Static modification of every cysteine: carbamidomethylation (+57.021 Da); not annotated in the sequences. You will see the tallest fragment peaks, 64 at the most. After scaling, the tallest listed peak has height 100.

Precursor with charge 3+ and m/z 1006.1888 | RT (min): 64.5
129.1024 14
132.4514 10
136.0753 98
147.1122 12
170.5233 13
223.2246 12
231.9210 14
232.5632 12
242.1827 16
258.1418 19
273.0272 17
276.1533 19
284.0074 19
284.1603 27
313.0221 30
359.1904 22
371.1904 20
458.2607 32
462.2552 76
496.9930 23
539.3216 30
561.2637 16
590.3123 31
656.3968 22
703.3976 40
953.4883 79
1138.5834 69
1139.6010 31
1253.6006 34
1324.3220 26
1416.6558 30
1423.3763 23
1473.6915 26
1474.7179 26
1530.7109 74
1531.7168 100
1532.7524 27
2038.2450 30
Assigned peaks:
* 129.1024 = y1-H2O
* 136.0753 = imm. Y
* 147.1122 = y1
* 258.1418 = y2-H2O
* 276.1533 = y2
* 284.1603 = b3-H2O
* 359.1904 = b4
* 371.1904 = internal LAGE
* 458.2607 = b5
* 462.2552 = y4
* 539.3216 = b6-H2O
* 590.3123 = y5
* 656.3968 = b7
* 703.3976 = y6
* 953.4883 = y8
* 1138.5834 = y10
* 1253.6006 = y11
* 1416.6558 = y12
* 1473.6915 = y13
* 1530.7109 = y14
* 1531.7168 = y14+i
What it could be:
  STLGVVVLAGELYALGGYDGQSYLQSVEK - 99%
Mods: none; Share of listed intensity explained: 72%; Source protein: Kelch-like protein 28 (KLHL28, Q9NXS3); Residues: 377-405; Organism: Homo sapiens

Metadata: Material from Homo sapiens was analysed. The digesting enzyme was trypsin. Fragmentation method: HCD.